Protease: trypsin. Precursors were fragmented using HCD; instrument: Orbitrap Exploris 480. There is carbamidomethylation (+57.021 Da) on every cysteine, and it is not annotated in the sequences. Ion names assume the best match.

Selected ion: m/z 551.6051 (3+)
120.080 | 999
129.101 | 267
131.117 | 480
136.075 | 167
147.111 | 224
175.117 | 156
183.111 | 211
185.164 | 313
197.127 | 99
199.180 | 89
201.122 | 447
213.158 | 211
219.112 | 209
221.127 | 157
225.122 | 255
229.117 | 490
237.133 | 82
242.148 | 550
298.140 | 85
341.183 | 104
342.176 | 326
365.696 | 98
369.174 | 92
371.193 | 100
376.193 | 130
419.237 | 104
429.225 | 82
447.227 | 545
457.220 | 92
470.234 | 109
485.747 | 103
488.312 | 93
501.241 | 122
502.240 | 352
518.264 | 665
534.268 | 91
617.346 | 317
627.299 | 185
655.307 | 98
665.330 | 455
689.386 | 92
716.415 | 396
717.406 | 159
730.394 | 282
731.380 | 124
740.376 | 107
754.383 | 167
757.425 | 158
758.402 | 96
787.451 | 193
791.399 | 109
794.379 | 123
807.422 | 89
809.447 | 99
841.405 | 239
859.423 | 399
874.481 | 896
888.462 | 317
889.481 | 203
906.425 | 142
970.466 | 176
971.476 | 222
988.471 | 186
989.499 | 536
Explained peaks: {"Imm-F": 120.08, "y1": 175.12, "a2": 221.13, "b4(2+)": 229.12, "y3": 376.19, "y4-H2O": 429.23, "y4": 447.23, "b4": 457.22, "y5-NH3": 501.24, "y5": 518.26, "b6-H2O": 627.30, "y6": 665.33, "b7-H2O": 740.38, "y7": 794.38, "b8-H2O": 841.41, "b8": 859.42, "b9-H2O": 970.47, "b9": 988.47}
Proposed peptide: TFAHSTLTEFAANSR 99%
Precursor mass error: -1.2 ppm | Intensity explained: 35% | Bond coverage: 7 of 14 | Neutral mass: 1651.793 Da